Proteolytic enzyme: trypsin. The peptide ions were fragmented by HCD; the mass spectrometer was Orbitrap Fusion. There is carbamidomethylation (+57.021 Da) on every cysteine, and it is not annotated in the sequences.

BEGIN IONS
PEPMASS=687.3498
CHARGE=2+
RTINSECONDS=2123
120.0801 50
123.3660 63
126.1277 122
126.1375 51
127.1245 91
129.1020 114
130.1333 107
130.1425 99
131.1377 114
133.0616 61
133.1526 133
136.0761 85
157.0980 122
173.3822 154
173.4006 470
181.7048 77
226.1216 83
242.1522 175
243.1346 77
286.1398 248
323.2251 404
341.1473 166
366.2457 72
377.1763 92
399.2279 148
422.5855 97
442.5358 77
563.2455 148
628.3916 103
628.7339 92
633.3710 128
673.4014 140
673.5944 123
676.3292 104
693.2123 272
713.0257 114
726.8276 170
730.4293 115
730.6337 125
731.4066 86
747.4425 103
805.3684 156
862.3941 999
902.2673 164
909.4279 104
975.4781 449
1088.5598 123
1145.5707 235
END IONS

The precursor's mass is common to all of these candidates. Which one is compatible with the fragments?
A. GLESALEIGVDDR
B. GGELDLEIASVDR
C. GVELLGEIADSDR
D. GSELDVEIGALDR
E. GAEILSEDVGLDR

Answer: C (GVELLGEIADSDR). Matched b and y ions by option: 0 for A, 0 for B, 10 for C, 0 for D and 0 for E.

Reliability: 99%
Peak assignments:
129.1020 → a2
157.0980 → b2
286.1398 → b3
377.1763 → y3
399.2279 → b4
563.2455 → y5
676.3292 → y6
805.3684 → y7
862.3941 → y8
975.4781 → y9
1088.5598 → y10